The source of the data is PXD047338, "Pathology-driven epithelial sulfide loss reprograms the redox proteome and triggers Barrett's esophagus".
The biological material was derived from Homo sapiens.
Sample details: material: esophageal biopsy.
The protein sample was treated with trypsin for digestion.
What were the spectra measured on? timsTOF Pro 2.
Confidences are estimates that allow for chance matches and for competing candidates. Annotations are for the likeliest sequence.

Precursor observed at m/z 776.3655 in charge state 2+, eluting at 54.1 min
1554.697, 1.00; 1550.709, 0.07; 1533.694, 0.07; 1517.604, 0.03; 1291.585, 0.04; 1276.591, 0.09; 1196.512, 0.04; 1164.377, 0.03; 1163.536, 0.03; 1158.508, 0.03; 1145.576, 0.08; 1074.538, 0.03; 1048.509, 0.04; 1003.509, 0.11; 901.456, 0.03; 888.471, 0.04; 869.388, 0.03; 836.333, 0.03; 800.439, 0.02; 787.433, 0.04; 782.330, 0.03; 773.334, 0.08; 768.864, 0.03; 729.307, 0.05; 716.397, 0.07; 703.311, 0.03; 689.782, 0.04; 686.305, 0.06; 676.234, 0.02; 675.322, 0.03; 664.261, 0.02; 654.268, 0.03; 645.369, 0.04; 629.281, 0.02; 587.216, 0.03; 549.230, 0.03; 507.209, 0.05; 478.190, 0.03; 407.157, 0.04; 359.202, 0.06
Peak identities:
645.369,y5
716.397,y6 +A
787.433,y7 +A
888.471,y8 +T
1003.509,y9 +D
1074.538,y10 +A
1145.576,y11 +A
407.157,b3 +SW[Dioxidation]T
478.190,b4 +A
549.230,b5 +A
664.261,b6 +D
836.333,b8 +TA
Leading candidate: SW[Dioxidation]TAADTAAQITQR (probable)
PTMs: dioxidation on W2
Elemental formula: C64H102N20O25
Mass error: -10.3 ppm
Bonds covered: 7 of 13
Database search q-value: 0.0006
Observed mass: 1550.716 Da
Stretches of unproven order: S1-T3, Q10-R14